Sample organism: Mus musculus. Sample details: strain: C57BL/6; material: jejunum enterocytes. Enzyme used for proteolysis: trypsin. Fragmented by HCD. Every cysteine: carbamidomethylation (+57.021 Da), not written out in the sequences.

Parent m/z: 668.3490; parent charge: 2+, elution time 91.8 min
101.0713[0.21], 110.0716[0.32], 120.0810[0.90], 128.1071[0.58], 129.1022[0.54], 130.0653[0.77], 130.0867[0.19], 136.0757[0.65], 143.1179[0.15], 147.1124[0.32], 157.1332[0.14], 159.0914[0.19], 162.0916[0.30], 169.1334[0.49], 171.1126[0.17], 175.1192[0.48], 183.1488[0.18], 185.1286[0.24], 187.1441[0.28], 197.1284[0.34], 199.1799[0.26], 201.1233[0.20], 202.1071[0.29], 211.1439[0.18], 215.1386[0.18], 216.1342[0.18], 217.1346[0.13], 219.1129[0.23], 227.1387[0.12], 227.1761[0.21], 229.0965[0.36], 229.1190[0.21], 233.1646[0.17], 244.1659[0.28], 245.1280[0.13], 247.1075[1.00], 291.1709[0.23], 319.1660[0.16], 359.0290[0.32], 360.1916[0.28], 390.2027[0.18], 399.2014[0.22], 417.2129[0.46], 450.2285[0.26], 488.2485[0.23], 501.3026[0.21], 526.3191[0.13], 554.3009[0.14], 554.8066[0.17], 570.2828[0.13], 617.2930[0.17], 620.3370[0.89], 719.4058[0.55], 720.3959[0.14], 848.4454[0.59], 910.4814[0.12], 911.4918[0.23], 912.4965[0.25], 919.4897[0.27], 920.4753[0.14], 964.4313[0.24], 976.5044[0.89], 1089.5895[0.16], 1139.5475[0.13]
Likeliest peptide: [Acetyl]-FGLGAEVGISTSR
Conf.: 85%
Formula: C58H94N16O20; Mass error: +0.3 ppm; Matched intensity: 47%; Backbone bonds with an ion: 8 of 12; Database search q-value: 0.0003; From protein: Delta-1-pyrroline-5-carboxylate synthase (Aldh18a1, Q9Z110); Residues: 733-745; Organism: Mus musculus; Observed mass: 1334.683 Da
Explained peaks: 175.1192 is y1 | 450.2285 is y4 | 620.3370 is y6 | 719.4058 is y7 | 848.4454 is y8 | 919.4897 is y9 | 976.5044 is y10 | 1089.5895 is y11 | 247.1075 is b2 | 360.1916 is b3 | 417.2129 is b4 | 488.2485 is b5 | 617.2930 is b6 | 245.1280 is y2-NH3 | 229.0965 is b2-H2O | 399.2014 is b4-H2O | 162.0916 is a1 | 219.1129 is a2 | 143.1179 is int. GL-CO | 171.1126 is int. GL | 201.1233 is int. IS | 229.1190 is int. EV | 120.0810 is imm F